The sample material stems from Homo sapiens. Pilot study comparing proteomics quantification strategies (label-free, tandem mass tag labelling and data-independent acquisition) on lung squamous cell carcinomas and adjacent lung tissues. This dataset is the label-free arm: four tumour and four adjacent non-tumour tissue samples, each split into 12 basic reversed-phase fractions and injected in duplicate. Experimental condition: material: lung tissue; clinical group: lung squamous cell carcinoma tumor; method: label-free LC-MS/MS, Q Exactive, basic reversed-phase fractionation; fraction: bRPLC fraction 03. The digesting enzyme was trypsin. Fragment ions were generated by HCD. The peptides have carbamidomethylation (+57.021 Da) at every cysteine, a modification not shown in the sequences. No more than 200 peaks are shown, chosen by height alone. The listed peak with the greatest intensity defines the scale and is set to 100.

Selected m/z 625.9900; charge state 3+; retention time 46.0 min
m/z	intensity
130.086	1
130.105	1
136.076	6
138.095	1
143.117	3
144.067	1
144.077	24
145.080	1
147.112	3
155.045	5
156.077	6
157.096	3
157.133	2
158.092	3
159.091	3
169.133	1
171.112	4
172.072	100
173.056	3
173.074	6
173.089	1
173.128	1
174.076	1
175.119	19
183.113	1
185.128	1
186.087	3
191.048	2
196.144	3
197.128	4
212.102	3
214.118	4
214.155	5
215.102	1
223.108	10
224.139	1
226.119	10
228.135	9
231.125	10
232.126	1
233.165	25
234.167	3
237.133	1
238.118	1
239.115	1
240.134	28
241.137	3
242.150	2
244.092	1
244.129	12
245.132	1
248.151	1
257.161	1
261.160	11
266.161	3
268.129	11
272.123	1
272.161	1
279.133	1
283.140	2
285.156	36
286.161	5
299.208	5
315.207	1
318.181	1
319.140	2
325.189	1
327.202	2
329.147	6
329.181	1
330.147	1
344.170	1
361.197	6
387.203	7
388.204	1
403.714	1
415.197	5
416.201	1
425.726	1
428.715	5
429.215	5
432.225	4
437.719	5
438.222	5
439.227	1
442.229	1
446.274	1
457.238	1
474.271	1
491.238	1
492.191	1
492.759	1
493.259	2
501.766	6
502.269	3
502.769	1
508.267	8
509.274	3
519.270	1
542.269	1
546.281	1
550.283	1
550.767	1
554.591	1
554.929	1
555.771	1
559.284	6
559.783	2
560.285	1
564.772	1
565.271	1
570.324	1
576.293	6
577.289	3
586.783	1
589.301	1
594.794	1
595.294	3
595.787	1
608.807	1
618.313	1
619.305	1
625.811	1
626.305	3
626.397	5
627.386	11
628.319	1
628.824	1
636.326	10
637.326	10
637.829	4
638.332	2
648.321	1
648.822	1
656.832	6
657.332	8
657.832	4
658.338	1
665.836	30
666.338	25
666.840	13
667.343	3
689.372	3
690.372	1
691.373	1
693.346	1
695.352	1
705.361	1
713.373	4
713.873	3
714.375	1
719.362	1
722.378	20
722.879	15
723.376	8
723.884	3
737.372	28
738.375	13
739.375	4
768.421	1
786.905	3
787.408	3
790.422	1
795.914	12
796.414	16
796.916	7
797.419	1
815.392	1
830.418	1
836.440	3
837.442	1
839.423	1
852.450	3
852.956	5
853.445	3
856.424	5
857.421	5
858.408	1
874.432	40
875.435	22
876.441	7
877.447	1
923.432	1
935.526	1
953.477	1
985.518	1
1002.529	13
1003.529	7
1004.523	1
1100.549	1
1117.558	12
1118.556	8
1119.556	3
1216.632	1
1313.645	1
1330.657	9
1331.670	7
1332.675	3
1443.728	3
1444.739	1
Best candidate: (carb)-QIFLGGVDKHTQFWR selected as M+1 [90%]
Modifications: carbamylation on the N-terminus
Theoretical neutral mass: 1873.9588 Da
Share of listed intensity explained: 77%
Backbone bonds with an ion: 14 of 14
Order taken from the database: none
Assigned peaks: 143.117 internal LG-CO, 144.077 a(1), 145.080 a(1) M+1, 157.096 internal GV, 158.092 y(1)-NH3, 159.091 imm W, 171.112 internal LG, 172.072 b(1), 173.074 b(1) M+1, 174.076 b(1) M+2, 175.119 y(1), 214.118 internal GGV, 215.102 internal VD, 228.135 internal LGG, 233.165 internal IF-CO, 234.167 internal IF-CO M+1, 239.115 internal HT, 244.129 internal DK, 245.132 internal DK M+1, 257.161 a(2), 261.160 internal IF, 266.161 internal KH, 268.129 b(2)-NH3, 272.123 internal GVD, 285.156 b(2), 286.161 b(2) M+1, 318.181 internal FLG, 327.202 internal LGGV, 329.147 internal GGVD, 330.147 internal GGVD M+1, 344.170 y(2)-NH3, 361.197 y(2), 415.197 b(3)-NH3, 416.201 b(3)-NH3 M+1, 428.715 y(6)-H2O++, 429.215 y(6)-H2O++ M+1, 432.225 b(3), 437.719 y(6)++, 438.222 y(6)++ M+1, 491.238 y(3)-NH3, 492.759 b(9)-NH3++, 493.259 y(7)-NH3++, 501.766 y(7)++, 502.269 y(7)++ M+1, 502.769 y(7)++ M+2, 508.267 y(3), 509.274 y(3) M+1, 550.767 y(8)-NH3++, 559.284 y(8)++, 559.783 y(8)++ M+1, 560.285 y(8)++ M+2, 618.313 y(4)-H2O, 619.305 y(4)-NH3, 628.319 y(10)-H2O++, 628.824 y(10)-H2O++ M+1, 636.326 y(4), 637.326 y(10)++, 637.829 y(10)++ M+1, 638.332 y(10)++ M+2, 656.832 y(11)-H2O++, 657.332 y(11)-H2O++ M+1, 657.832 y(11)-H2O++ M+2, 658.338 y(11)-H2O++ M+3, 665.836 y(11)++, 666.338 y(11)++ M+1, 666.840 y(11)++ M+2, 667.343 y(11)++ M+3, 713.373 y(12)-H2O++, 713.873 y(12)-H2O++ M+1, 714.375 y(12)-H2O++ M+2, 719.362 y(5)-H2O, 722.378 y(12)++, 722.879 y(12)++ M+1, 723.376 y(12)++ M+2, 737.372 y(5), 738.375 y(5) M+1, 739.375 y(5) M+2, 786.905 y(13)-H2O++, 787.408 y(13)-H2O++ M+1, 795.914 y(13)++, 796.414 y(13)++ M+1, 796.916 y(13)++ M+2, 797.419 y(13)++ M+3, 852.450 y(14)++, 852.956 y(14)++ M+1, 856.424 b(8)-NH3, 857.421 b(8)-NH3 M+1, 874.432 y(6), 875.435 y(6) M+1, 876.441 y(6) M+2, 877.447 y(6) M+3, 1002.529 y(7), 1003.529 y(7) M+1, 1117.558 y(8), 1118.556 y(8) M+1, 1119.556 y(8) M+2, 1216.632 y(9), 1313.645 y(11)-NH3, 1330.657 y(11), 1331.670 y(11) M+1, 1332.675 y(11) M+2